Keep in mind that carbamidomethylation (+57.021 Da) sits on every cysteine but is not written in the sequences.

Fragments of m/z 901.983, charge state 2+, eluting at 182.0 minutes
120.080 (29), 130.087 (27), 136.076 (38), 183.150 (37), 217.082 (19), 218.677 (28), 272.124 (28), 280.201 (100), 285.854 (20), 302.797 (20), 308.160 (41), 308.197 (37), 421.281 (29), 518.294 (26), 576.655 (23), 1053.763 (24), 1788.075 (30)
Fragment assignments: 308.160 = b3, 136.076 = imm(Y), 308.197 = internal-PPI, 421.281 = internal-PPIL, 130.087 = y1-NH3, 518.294 = b5
Putative peptide: [Gln->pyro-Glu]-QVPPILLAESYADYLK, probability 60%
Precursor neutral mass: 1801.951 Da

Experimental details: The study's record names Candida albicans and Proteus mirabilis HI4320. Sample details: strain: HI4320; medium: KBM cell culture medium; treatment: none (unconditioned medium); time: 5 h. Protease: trypsin. Instrument: Q Exactive HF.